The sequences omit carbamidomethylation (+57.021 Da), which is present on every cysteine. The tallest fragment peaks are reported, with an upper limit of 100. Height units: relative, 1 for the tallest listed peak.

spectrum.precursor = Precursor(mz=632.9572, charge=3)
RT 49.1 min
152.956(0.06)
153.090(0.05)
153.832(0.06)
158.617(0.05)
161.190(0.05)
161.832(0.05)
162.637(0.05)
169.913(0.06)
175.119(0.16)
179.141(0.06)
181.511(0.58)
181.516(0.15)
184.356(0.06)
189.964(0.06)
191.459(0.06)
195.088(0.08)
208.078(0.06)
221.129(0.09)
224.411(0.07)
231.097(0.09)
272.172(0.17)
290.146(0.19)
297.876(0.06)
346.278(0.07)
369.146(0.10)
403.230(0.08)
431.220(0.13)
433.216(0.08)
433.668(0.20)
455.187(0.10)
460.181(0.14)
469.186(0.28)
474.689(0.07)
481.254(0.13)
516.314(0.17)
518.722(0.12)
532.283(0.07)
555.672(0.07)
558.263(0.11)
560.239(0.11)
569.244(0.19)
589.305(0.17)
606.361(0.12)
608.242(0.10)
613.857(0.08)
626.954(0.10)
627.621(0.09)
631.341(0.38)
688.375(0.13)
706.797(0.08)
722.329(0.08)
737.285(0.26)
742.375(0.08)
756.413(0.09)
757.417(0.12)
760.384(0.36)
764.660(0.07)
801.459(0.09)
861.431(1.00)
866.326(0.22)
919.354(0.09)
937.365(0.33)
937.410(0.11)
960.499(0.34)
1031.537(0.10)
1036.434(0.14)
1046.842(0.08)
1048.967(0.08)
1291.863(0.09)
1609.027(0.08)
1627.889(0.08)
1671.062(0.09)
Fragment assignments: 175.12 -> y1 +R, 290.15 -> y2 +D, 403.23 -> y3 +L, 516.31 -> y4 +L, 631.34 -> y5 +D, 760.38 -> y6 +E, 861.43 -> y7 +T, 431.22 -> y7++, 960.50 -> y8 +V, 1031.54 -> y9 +A, 195.09 -> b2 +GH, 608.24 -> b7, 737.29 -> b8 +E, 369.15 -> b8++, 866.33 -> b9 +E, 433.67 -> b9++, 937.37 -> b10 +A, 469.19 -> b10++, 1036.43 -> b11 +V, 518.72 -> b11++, 569.24 -> b12++ +T, 742.38 -> y6-H2O, 919.35 -> b10-H2O, 460.18 -> b10-H2O++, 560.24 -> b12-H2O++, 626.95 -> precursor-H2O+++, 231.10 -> TE internal
Matches:
1. GHDGGPSEEAVTEDLLDR, 99%
Precursor mass error: +0.0 ppm | Matched intensity: 56% | Protein: SAM domain-containing protein (CHLRE_01g004550v5, A0A2K3E531) | Stretches of unproven order: G1-H2, D3-S7

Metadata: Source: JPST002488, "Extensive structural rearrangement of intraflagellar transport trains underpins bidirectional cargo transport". The biological source of the sample is Chlamydomonas reinhardtii. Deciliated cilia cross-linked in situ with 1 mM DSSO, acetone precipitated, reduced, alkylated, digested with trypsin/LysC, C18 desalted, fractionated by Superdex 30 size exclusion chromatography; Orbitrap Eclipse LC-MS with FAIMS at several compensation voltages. Experimental condition: strain: CC-4422 (dhc1b-3, mt+); genotype: dhc1b-3 temperature-sensitive dynein-2 heavy chain mutant; material: cilia; treatment: 34 °C for 10 hours, in situ DSSO cross-linking; medium: Tris-acetate-phosphate (TAP); extract: DSSO cross-linked peptides, size exclusion chromatography fraction; fraction: SEC B12. The digesting enzyme was trypsin. The peptides were measured on Orbitrap Eclipse.